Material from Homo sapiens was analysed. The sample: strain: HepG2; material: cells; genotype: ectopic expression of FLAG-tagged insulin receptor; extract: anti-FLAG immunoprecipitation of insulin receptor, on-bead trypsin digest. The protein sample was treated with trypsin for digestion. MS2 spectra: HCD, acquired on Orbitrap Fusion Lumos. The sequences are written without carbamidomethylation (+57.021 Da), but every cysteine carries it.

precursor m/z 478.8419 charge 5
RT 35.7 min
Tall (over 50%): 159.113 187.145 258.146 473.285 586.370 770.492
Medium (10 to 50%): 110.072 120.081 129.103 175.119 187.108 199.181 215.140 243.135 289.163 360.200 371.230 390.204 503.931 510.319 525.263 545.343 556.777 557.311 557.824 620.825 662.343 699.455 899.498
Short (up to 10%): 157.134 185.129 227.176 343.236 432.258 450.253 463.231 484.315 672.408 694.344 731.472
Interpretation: IEFLNEASVM[+15.9949]KGFTCHHVVR (0.90)
PTMs: oxidation on M10
Theoretical neutral mass: 2389.1671 Da
Error: +2.5 ppm
Explained intensity: 20%
Cleavages seen: 8 of 19
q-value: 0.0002
Measured neutral mass: 2389.173 Da
Peak assignments: 175.119 (y1), 510.319 (y4), 556.777 (y9^2), 620.825 (y10^2), 694.344 (y11^2), 463.231 (y11^3), 525.263 (y13^3), 243.135 (b2), 390.204 (b3), 662.343 (y11-64^2), 215.140 (a2), 110.072 (immonium H), 120.081 (immonium F)
Further peaks fit a co-eluting peptide: SVALILAGGR, charge 2, m/z 478.80; its peaks: 187.108 (b2), 258.146 (b3), 289.163 (y3), 360.200 (y4), 371.230 (b4), 473.285 (y5), 484.315 (b5), 586.370 (y6), 699.455 (y7), 770.492 (y8)